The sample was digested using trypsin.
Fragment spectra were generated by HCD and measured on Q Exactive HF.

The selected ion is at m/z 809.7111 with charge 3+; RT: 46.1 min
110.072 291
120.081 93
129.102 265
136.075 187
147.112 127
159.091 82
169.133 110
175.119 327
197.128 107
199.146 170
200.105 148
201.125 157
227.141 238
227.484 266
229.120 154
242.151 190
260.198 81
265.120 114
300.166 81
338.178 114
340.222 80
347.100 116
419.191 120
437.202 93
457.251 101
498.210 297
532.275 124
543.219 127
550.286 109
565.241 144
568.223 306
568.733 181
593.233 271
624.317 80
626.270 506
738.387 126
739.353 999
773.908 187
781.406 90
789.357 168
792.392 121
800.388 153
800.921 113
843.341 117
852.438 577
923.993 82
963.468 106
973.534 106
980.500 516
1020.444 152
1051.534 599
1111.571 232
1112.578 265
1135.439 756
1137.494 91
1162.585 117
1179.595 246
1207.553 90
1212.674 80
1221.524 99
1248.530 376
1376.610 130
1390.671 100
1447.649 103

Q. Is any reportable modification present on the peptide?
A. Yes, the peptide carries carbamidomethylation on C7 and carbamidomethylation on C17.

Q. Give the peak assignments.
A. 175.119 y1 +R; 338.178 y2 +Y; 498.210 y3 +C[Carbamidomethyl]; 626.270 y4 +Q; 739.353 y5 +L; 852.438 y6 +I; 980.500 y7 +Q; 1051.534 y8 +A; 1179.595 y9 +Q; 593.233 b4; 789.357 b6 +PV; 1135.439 b9 +C[Carbamidomethyl]AD; 568.223 b9(2+); 1248.530 b10 +L; 1376.610 b11 +Q; 1447.649 b12 +A; 963.468 y7-NH3; 1162.585 y9-NH3; 1390.671 y11-NH3; 265.120 a2; 565.241 a4; 169.133 internal PV-CO; 197.128 internal PV; 201.125 internal DL-CO; 229.120 internal DL; 242.151 internal LQ; 347.100 internal C[Carbamidomethyl]AD; 543.219 internal PVC[Carbamidomethyl]AD; 110.072 Imm-H; 136.075 Imm-Y

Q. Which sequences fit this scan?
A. YEYHPVC[Carbamidomethyl]ADLQAQILQC[Carbamidomethyl]YR, 99%

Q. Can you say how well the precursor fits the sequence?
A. The theoretical value, m/z 809.7122, yields a relative error of -1.3 ppm.

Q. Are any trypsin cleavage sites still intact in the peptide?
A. It has none.